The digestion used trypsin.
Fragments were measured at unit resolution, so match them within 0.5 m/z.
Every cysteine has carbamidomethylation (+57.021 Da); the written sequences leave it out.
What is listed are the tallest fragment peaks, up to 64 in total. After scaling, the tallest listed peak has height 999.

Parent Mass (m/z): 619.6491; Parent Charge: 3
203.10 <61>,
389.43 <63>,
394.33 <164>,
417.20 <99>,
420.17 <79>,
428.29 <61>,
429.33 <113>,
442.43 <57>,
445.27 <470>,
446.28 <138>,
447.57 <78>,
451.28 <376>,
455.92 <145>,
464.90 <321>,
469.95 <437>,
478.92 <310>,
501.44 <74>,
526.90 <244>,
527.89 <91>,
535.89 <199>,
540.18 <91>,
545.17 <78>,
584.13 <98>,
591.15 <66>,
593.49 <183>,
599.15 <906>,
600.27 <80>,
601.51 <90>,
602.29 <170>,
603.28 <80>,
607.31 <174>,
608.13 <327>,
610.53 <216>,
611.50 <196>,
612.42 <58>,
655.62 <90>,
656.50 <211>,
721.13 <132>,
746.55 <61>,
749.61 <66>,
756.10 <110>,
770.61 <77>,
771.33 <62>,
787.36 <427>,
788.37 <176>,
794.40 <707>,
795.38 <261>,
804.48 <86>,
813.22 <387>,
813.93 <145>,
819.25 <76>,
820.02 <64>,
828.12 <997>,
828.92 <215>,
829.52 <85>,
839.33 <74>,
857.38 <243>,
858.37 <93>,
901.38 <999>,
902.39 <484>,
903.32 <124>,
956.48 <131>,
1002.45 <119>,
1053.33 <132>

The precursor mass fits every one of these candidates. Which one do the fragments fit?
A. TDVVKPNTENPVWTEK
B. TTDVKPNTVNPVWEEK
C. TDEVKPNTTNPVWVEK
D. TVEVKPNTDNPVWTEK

Option B: TTDVKPNTVNPVWEEK. b and y ion matches: 4 for A, 20 for B, 3 for C and 4 for D.

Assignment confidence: 0.99
Fragment matches: 591.15 (y4) | 787.36 (y6) | 394.33 (y6(2+)) | 901.38 (y7) | 451.28 (y7(2+)) | 608.13 (y10(2+)) | 721.13 (y12(2+)) | 770.61 (y13(2+)) | 828.12 (y14(2+)) | 203.10 (b2) | 417.20 (b4) | 545.17 (b5) | 857.38 (b8) | 429.33 (b8(2+)) | 956.48 (b9) | 478.92 (b9(2+)) | 535.89 (b10(2+)) | 584.13 (b11(2+)) | 839.33 (b8-H2O) | 420.17 (b8-H2O(2+)) | 469.95 (b9-H2O(2+)) | 526.90 (b10-H2O(2+)) | 788.37 (y6 isotope) | 858.37 (b8 isotope) | 902.39 (y7 isotope)